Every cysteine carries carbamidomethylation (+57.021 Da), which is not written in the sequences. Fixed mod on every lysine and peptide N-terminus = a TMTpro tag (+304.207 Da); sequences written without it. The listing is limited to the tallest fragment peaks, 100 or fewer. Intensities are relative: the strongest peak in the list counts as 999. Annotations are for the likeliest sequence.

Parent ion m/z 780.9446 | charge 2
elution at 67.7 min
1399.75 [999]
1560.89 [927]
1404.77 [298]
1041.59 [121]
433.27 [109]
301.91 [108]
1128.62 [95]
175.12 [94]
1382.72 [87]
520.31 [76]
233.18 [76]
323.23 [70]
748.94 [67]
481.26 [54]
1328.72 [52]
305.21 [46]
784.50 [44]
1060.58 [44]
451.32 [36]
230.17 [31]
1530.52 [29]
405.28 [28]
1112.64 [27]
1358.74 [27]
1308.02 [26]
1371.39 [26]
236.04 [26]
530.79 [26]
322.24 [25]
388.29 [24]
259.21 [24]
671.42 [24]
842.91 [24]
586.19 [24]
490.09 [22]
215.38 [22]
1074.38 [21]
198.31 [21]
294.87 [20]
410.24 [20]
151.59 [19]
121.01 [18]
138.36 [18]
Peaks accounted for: y1 (175.12), whole tag (305.21), a1 (405.28), b1 (433.27), b2 (520.31), y6 (671.42), y7 (784.50), y9 (1041.59), b7 (1060.58), y10 (1128.62), p (1560.89)
Candidate peptides:
1. QSPCIAVQVVR: very strong, 99%
Mods: only the fixed ones
Calculated mass: 1559.8778 Da
Explained intensity: 40%
Bonds covered: 6 of 10
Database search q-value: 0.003
Neutral mass: 1559.875 Da
Order not shown by the fragments: P3-C4, A6-V7, Q8-V10

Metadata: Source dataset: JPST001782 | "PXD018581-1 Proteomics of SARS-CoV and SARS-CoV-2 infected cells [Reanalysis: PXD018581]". Protease for the digest: trypsin. Tandem mass spectra were obtained on Q Exactive HF-X.